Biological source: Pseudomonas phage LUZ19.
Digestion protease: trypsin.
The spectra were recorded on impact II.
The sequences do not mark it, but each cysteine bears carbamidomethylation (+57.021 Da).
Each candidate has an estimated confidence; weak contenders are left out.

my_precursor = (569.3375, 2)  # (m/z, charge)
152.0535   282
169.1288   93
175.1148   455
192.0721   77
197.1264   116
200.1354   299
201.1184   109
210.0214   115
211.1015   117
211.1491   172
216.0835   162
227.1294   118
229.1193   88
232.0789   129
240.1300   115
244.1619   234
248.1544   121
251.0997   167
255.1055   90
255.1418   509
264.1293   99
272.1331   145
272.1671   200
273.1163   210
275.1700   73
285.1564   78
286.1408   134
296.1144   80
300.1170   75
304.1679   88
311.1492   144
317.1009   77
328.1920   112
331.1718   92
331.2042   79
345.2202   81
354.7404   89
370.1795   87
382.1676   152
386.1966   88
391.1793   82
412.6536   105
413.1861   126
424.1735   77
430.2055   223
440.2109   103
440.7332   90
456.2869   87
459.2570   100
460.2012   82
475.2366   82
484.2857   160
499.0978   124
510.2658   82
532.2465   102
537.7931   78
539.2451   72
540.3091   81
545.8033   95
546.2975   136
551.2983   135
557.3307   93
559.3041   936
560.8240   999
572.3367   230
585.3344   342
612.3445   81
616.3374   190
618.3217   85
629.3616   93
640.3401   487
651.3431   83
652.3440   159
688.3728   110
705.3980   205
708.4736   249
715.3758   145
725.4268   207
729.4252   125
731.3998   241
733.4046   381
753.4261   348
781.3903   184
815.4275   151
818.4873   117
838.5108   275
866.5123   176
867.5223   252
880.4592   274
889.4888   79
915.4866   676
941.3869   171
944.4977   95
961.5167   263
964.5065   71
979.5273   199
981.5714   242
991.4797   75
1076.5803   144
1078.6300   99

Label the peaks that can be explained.
272.1671: y2; 708.4736: y6; 354.7404: y6++; 981.5714: y9; 272.1331: b2; 430.2055: b4; 264.1293: b5++; 640.3401: b6; 753.4261: b7; 866.5123: b8; 255.1418: y2-NH3; 255.1055: b2-NH3; 413.1861: b4-NH3; 331.1718: a3; 612.3445: a6; 725.4268: a7; 838.5108: a8; 560.8240: precursor-NH3++

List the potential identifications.
RDSAPLILPR 99%

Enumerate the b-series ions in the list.
b2, b4, b5, b6, b7 and b8.

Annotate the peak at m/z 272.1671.
m/z 272.1671 corresponds to y2, i.e. the last 2 residues (PR), charge 1+.

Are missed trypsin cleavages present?
The peptide has 1, after R1.

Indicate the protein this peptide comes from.
Internal virion protein (gp36, A9J7C3), residues 616 to 625.